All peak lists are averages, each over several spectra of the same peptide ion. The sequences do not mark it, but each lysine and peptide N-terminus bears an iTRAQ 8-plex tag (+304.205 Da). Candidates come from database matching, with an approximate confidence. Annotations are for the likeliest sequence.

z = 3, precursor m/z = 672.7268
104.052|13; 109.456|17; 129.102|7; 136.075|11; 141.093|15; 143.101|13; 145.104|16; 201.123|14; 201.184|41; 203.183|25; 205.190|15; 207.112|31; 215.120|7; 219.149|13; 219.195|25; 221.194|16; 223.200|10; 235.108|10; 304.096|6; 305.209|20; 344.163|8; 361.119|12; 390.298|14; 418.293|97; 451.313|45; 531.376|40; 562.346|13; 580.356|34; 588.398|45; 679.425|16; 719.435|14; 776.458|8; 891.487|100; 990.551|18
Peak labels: [(104.052, "immonium M"), (201.123, "internal LS"), (207.112, "internal SF-CO"), (235.108, "internal SF"), (304.096, "internal MGD"), (305.209, "cleaved tag"), (361.119, "internal GMGD"), (390.298, "a1"), (418.293, "b1"), (451.313, "y1"), (531.376, "b2"), (562.346, "y2-H2O"), (580.356, "y2"), (588.398, "b3"), (679.425, "y3"), (719.435, "b4"), (776.458, "b5"), (891.487, "b6"), (990.551, "b7")]
Best candidate: ILGMGDVLSFVEK [very strong]
Modifications: only the fixed ones; Molecular formula: C78[13C]14H154N20[15N]2O25S; Bonds covered: 10 of 12; Protein match: Signal recognition particle subunit SRP54, chloroplastic (FFC, P37107); Residues: 369-381; Order taken from the database: L8-F10

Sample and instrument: The sample material stems from Arabidopsis thaliana. The fragments were produced by HCD.